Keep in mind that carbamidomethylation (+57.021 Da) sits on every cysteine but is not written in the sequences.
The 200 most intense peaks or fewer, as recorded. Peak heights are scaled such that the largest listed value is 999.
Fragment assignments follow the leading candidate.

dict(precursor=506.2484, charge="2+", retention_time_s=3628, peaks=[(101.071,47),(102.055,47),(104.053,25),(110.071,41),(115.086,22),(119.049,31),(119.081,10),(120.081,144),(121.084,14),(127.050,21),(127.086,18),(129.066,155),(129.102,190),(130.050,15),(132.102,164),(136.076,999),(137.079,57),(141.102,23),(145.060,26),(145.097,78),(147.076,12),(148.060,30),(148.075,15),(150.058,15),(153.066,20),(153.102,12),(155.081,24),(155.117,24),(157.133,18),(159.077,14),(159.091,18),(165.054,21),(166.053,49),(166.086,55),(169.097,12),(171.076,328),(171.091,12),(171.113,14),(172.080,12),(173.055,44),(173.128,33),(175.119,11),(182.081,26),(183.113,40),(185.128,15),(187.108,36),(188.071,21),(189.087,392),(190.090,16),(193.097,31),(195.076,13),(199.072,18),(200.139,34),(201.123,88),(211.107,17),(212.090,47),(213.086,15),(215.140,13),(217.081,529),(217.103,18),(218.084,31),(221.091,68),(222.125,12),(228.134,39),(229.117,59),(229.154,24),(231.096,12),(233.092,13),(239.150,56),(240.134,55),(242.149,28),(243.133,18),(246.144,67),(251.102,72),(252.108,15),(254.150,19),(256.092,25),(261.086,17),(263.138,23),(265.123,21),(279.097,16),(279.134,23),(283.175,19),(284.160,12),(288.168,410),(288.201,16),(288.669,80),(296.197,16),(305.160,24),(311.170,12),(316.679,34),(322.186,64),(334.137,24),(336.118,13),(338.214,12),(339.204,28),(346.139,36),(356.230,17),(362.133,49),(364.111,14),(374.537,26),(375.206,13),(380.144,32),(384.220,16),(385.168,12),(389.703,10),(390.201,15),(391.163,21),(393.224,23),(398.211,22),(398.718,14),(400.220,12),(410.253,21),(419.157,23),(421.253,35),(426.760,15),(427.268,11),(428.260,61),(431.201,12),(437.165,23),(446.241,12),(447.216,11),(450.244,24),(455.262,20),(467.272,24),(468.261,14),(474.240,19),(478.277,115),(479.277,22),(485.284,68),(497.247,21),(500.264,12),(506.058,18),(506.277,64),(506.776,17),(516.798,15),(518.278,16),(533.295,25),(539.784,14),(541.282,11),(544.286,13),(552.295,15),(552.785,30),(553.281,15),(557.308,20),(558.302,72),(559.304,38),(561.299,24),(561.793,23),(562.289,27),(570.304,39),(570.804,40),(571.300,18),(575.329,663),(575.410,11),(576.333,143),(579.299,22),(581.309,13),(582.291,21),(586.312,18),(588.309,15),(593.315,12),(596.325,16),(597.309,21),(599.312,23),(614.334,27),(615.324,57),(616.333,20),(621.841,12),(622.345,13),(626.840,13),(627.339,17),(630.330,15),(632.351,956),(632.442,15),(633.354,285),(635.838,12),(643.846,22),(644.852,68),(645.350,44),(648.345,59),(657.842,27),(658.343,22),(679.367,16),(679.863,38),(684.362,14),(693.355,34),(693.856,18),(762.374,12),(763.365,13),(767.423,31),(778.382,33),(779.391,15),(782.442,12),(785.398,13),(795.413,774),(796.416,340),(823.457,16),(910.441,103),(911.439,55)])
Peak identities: y1+ (166.086), y2+ (322.186), y3+ (421.253), y4+ (478.277), y5+ (575.329), y5++ (288.168), y6+ (632.351), y6++ (316.679), y7+ (795.413), y7++ (398.211), y8+ (910.441), b2+ (217.081), b3+ (380.144), b4+ (437.165), y1-H2O+ (148.075), y2-NH3+ (305.160), y5-NH3+ (558.302), y6-NH3+ (615.324), y7-NH3+ (778.382), b2-H2O+ (199.072), b3-H2O+ (362.133), b4-H2O+ (419.157), a2+ (189.087), p-H2O++ (497.247), internal-GP-CO (127.086), internal-GP (155.081), internal-YG-CO (193.097), internal-YG (221.091), internal-DY-CO (251.102), internal-PGV (254.150), internal-DY (279.097), internal-GPGV (311.170), internal-DYG (336.118), internal-PGVR (410.253), immonium F (120.081), immonium Y (136.076), immonium F isotope (121.084), immonium Y isotope (137.079), a2+ isotope (190.090), b2+ isotope (218.084), internal-DY-CO isotope (252.108), y5++ isotope (288.669), y4+ isotope (479.277), y5-NH3+ isotope (559.304), y5+ isotope (576.333), y6-NH3+ isotope (616.333), y6+ isotope (633.354), y7-NH3+ isotope (779.391), y7+ isotope (796.416), y8+ isotope (911.439)
Peptide: TDYGPGVRF
Assignment confidence: secure
Alternatives: none close
Elemental formula: C46H66N12O14
Calculated mass: 1010.4821 Da
Error: +0.1 ppm
Intensity explained: 62%
Bond coverage: 8 of 8
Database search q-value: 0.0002
Protein's organism: Homo sapiens

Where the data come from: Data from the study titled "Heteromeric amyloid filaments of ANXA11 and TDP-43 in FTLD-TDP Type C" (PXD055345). The sample was sourced from Homo sapiens. Sample details: material: prefrontal cortex, sarkosyl-insoluble filament extract; clinical group: FTLD-TDP type C; extract: sarkosyl-insoluble, chymotrypsin digest; fraction: 2. Peptides were produced with chymotrypsin as the protease. Recorded with HCD fragmentation (instrument: Q Exactive Plus).